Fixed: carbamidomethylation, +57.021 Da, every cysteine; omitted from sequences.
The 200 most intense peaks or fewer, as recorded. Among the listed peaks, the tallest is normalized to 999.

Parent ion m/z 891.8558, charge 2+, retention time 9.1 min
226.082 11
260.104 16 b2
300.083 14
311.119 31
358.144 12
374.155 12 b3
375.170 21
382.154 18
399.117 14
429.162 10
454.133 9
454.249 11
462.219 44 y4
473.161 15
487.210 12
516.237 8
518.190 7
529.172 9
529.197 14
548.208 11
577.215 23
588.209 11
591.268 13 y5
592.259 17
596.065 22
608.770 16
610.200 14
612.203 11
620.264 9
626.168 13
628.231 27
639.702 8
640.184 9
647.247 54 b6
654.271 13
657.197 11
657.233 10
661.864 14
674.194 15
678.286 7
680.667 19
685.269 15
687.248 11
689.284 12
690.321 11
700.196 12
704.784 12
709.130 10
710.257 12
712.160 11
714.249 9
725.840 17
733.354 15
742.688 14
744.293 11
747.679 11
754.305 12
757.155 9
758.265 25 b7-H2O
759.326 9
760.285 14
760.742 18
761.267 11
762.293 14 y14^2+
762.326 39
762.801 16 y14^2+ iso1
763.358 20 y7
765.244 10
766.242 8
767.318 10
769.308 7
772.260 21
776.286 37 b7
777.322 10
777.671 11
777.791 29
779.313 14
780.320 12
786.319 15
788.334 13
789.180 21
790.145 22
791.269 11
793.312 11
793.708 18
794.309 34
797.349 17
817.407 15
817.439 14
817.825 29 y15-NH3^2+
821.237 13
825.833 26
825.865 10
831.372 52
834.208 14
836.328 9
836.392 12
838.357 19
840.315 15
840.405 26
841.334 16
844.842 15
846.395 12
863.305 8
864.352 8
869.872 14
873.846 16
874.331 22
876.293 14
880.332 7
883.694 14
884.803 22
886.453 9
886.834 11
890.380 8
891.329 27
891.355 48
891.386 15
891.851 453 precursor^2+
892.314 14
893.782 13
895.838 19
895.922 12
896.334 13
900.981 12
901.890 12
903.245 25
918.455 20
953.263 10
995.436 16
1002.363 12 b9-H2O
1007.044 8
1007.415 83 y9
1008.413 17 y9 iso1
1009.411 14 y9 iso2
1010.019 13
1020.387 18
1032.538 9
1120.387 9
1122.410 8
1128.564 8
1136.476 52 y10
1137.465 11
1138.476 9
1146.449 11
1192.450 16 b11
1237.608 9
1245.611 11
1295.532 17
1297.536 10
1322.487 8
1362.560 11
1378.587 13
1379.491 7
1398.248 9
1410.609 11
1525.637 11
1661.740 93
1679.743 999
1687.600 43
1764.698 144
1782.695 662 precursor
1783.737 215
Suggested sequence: MQNDSAEN(deam)ETAEGEEK [60%]
Precursor neutral mass: 1781.697 Da

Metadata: The sample is from Mus musculus. Sample details: material: bone marrow myeloma cells; treatment: immunoprecipitation with anti-YBX1 antibody; extract: YBX1 immunoprecipitate, in-gel trypsin digest. Proteolysis: trypsin. These are CID spectra acquired on Q Exactive HF.